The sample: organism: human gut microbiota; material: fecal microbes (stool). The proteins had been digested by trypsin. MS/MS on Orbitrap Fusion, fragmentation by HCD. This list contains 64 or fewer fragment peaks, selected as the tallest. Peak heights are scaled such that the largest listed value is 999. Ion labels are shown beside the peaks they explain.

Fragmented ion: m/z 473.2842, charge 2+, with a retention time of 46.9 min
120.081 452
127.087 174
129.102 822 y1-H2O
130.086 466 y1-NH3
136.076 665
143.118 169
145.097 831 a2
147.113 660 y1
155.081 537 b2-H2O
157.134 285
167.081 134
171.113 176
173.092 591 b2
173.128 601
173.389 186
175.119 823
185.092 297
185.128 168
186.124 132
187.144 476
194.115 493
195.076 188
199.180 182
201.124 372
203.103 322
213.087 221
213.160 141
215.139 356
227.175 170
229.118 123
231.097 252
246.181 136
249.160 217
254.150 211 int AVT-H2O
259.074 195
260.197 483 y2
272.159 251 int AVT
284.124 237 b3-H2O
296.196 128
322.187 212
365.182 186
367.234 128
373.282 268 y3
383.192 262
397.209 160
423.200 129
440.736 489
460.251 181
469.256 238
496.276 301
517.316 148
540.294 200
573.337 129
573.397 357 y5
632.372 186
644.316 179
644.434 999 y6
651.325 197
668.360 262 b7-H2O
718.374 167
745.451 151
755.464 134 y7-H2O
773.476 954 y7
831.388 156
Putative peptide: ATEAVTILK (confidence 99%)
Modified residues: none | Calculated mass: 944.5542 Da | Share of listed intensity explained: 40% | Bonds covered: 6 of 8 | Observed mass: 944.554 Da | Residues whose order the peaks leave open: A1-T2, V5-T6